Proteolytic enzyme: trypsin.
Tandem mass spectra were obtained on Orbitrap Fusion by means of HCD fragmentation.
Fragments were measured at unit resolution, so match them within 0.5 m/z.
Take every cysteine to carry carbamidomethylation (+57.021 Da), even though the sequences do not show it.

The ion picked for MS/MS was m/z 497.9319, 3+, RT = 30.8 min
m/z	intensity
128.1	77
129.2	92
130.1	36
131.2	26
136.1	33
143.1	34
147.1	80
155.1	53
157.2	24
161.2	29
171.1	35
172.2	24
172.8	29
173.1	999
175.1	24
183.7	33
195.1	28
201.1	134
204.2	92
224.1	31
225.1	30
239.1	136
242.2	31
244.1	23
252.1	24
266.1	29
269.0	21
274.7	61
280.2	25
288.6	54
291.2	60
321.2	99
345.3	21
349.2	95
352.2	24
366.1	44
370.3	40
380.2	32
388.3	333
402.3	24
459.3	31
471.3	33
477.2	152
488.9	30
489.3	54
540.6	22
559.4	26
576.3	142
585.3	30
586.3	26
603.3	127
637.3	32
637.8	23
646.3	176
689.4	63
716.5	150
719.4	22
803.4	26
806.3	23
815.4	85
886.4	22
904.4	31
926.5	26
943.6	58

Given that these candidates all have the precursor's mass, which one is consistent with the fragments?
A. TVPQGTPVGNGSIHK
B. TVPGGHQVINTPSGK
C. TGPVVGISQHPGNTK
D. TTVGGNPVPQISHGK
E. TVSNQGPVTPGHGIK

Candidate B. Matching the b and y ions to the spectrum gives 4 for A, 14 for B, 2 for C, 3 for D and 6 for E.

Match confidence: secure, 99%
Interpreted peaks: 147.1 is y1 +K, 204.2 is y2 +G, 291.2 is y3 +S, 388.3 is y4 +P, 489.3 is y5 +T, 603.3 is y6 +N, 716.5 is y7 +I, 815.4 is y8 +V, 943.6 is y9 +Q, 646.3 is y13++, 201.1 is b2 +TV, 129.2 is y1-H2O, 370.3 is y4-H2O, 471.3 is y5-H2O, 585.3 is y6-H2O, 280.2 is b3-H2O, 173.1 is a2